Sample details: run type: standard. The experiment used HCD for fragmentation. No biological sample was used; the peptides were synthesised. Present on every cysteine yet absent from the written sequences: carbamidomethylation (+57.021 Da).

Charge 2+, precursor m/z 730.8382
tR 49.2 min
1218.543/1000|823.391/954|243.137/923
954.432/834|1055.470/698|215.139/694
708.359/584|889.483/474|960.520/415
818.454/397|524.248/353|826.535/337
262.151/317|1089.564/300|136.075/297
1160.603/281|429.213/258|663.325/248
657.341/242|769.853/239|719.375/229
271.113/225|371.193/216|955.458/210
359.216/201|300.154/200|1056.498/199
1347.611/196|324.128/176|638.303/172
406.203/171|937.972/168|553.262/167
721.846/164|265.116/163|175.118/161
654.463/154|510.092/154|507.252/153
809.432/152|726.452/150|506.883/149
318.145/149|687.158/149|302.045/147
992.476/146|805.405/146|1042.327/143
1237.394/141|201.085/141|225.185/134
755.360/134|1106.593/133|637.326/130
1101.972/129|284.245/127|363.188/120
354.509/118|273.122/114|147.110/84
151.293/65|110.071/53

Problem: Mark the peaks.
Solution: y1 = 175.118, y2 = 262.151, y4 = 524.248, y5 = 637.326, y6 = 708.359, y7 = 823.391, y8 = 954.432, y9 = 1055.470, y10 = 1218.543, y11 = 1347.611, b2 = 243.137, b3 = 406.203, b4 = 507.252, a2 = 215.139, parent-H2O^2 = 721.846, internal YT = 265.116, internal DAL = 300.154, imm(Y) = 136.075

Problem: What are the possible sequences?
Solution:
#1 LEYTMDALFDSR	near certain